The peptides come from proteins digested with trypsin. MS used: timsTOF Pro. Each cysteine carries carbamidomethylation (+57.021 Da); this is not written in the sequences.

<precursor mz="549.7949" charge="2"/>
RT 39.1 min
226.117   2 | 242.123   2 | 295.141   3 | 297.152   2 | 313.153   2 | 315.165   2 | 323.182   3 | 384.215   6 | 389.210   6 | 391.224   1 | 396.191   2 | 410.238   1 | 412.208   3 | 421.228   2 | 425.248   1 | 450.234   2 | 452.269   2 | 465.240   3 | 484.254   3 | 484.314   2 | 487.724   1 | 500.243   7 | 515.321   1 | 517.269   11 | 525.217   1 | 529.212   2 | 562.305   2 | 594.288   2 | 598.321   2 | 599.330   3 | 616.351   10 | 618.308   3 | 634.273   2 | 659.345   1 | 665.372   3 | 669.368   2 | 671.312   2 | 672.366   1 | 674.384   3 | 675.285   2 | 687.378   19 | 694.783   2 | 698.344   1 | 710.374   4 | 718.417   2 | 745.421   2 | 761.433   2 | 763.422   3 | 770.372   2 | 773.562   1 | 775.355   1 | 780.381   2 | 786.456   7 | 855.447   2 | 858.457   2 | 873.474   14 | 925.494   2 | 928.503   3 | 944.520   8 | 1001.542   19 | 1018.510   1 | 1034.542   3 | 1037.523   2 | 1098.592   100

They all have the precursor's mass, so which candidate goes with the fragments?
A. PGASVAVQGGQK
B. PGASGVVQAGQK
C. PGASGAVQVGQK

PGASVAVQGGQK, option A. Count of matched b and y ions: 11 for A, 6 for B and 6 for C.

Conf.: 99%
Matched peaks:
b3	226.117
b4-H2O	295.141
b4	313.153
y3-NH3	315.165
y4	389.210
b6-H2O	465.240
y5-NH3	500.243
y5	517.269
y6	616.351
y7	687.378
b8	710.374
y8	786.456
y9	873.474
y10	944.520
y11	1001.542
precursor	1098.592